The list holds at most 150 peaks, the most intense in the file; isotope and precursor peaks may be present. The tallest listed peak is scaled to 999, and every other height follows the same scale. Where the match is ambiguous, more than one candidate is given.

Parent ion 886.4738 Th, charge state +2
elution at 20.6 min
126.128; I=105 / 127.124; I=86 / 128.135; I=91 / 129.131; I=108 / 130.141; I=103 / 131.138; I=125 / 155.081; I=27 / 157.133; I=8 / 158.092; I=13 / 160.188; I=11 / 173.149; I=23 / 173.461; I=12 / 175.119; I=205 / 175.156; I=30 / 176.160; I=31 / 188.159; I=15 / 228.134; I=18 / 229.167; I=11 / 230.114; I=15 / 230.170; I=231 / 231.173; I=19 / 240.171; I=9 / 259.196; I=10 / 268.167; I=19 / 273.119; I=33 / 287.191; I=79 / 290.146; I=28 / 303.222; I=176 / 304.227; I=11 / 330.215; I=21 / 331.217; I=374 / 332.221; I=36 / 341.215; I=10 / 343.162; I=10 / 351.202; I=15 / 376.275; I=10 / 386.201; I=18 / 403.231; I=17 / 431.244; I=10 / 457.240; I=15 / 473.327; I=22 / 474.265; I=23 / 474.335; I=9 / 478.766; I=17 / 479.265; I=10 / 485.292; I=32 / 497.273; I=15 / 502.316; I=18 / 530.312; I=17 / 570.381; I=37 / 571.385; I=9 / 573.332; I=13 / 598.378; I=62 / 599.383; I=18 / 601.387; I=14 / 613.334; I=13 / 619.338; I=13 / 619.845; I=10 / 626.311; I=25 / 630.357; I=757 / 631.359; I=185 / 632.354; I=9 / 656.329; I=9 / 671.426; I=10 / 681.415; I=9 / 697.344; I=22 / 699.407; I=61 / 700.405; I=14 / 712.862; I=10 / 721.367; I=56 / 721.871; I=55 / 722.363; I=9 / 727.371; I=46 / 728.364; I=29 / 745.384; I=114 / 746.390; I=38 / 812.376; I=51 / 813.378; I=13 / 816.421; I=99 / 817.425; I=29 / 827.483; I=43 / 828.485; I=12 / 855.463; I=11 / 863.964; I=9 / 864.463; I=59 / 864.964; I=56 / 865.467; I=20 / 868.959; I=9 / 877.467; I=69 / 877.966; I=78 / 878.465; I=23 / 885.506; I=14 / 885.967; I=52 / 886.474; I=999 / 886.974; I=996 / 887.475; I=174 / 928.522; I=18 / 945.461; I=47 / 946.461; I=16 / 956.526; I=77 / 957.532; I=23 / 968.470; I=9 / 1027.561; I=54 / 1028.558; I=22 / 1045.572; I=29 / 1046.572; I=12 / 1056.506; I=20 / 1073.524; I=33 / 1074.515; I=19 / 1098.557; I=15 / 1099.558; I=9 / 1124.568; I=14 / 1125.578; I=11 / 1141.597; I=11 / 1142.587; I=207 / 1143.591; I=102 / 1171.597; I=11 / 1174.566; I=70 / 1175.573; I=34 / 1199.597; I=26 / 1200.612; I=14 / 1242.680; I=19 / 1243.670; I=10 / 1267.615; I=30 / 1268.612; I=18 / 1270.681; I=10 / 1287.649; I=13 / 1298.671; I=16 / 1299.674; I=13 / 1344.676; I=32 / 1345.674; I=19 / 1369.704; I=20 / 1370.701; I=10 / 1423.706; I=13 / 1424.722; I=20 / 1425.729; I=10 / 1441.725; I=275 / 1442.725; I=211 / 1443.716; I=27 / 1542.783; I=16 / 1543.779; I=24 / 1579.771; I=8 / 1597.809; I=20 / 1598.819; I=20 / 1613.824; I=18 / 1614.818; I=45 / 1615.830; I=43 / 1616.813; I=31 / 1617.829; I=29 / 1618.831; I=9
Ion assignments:
  175.12 y1 +R
  290.15 y2 +D
  403.23 y3 +I
  474.27 y4 +A
  573.33 y5 +V
  630.36 y6 +G
  745.38 y7 +N[Deamidated]
  816.42 y8 +A
  945.46 y9 +E
  1073.52 y10 +Q
  1174.57 y11 +T
  1287.65 y12 +L
  1344.68 y13 +G
  1441.73 y14 +P
  721.37 y14++
  331.22 b1 +[TMT6plex]-T
  485.29 b3 +PG
  598.38 b4 +L
  827.48 b6 +TQ
  956.53 b7 +E
  1027.56 b8 +A
  1142.59 b9 +N[Deamidated]
  1199.60 b10 +G
  1298.67 b11 +V
  1369.70 b12 +A
  1597.81 b14 +ID
  158.09 y1-NH3
  273.12 y2-NH3
  386.20 y3-NH3
  457.24 y4-NH3
  613.33 y6-NH3
  727.37 y7-H2O
  728.36 y7-NH3
  1056.51 y10-NH3
  1423.71 y14-H2O
  681.42 b5-H2O
  1124.57 b9-H2O
  303.22 a1
  570.38 a4
  1270.68 a11
  877.47 p-H2O++
  886.47 p++
  155.08 int PG
  228.13 int GVA
  230.11 int TQ
  268.17 int PGL
  341.22 int GVAI
  343.16 int AN[Deamidated]GV
  497.27 int PGLTQ
  626.31 int PGLTQE
  230.17 whole tag
  126.13 tag reporter
  127.12 tag reporter
  128.14 tag reporter
  129.13 tag reporter
  130.14 tag reporter
  131.14 tag reporter
  231.17 whole tag isotope
  304.23 a1 isotope
  332.22 b1 isotope
  571.39 a4 isotope
  599.38 b4 isotope
  631.36 y6 isotope
  721.87 y14++ isotope
  746.39 y7 isotope
  817.43 y8 isotope
  828.49 b6 isotope
  877.97 p-H2O++ isotope
  878.47 p-H2O++ 2nd isotope
  886.97 p++ isotope
  887.48 p++ 2nd isotope
  946.46 y9 isotope
  957.53 b7 isotope
  1028.56 b8 isotope
  1125.58 b9-H2O isotope
  1143.59 b9 isotope
  1175.57 y11 isotope
  1299.67 b11 isotope
  1345.67 y13 isotope
  1370.70 b12 isotope
  1424.72 y14-H2O isotope
  1425.73 y14-H2O 2nd isotope
  1442.73 y14 isotope
  1598.82 b14 isotope
Best candidate: [TMT6plex]-TPGLTQEAN[Deamidated]GVAIDR (99%)
Modified residues: a TMT 6/10/11-plex tag on the N-terminus and deamidation on N9; Chemical formula: C72[13C]4H127N20[15N]O27; Monoisotopic mass: 1770.9315 Da; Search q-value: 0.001; Precursor neutral mass: 1770.933 Da

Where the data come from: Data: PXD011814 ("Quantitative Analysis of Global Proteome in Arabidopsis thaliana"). Sampled organism(s): Arabidopsis thaliana. Conditions of this sample: material: seedling. The proteins had been digested by trypsin. The peptide ions were fragmented by HCD; the mass spectrometer was Q Exactive.